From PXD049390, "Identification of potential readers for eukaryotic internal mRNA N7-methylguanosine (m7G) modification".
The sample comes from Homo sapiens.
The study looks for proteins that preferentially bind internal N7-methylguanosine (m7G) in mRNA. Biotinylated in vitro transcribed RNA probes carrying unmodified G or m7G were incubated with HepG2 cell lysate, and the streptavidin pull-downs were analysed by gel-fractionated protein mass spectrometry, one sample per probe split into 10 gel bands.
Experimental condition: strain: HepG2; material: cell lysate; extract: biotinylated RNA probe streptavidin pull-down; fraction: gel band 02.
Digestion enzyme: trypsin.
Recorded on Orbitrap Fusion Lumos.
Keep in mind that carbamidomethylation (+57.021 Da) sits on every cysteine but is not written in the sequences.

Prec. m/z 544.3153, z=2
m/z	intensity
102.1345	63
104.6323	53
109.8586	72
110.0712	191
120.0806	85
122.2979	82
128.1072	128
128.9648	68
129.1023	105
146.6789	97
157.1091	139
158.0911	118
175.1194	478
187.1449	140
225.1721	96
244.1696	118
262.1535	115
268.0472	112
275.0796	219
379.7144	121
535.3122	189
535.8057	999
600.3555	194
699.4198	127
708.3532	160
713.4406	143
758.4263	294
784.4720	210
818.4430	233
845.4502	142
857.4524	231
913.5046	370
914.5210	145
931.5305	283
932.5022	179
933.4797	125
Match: RISAVSVAER (80%)
Observed mass: 1086.616 Da
Matched peaks:
y1-H2O+ 157.11
y1-NH3+ 158.09
y1+ 175.12
prec-H2O++ 535.31
prec-NH3++ 535.81
b7+ 713.44
b8+ 784.47
y8+ 818.44
b9+ 913.50
y9+ 931.53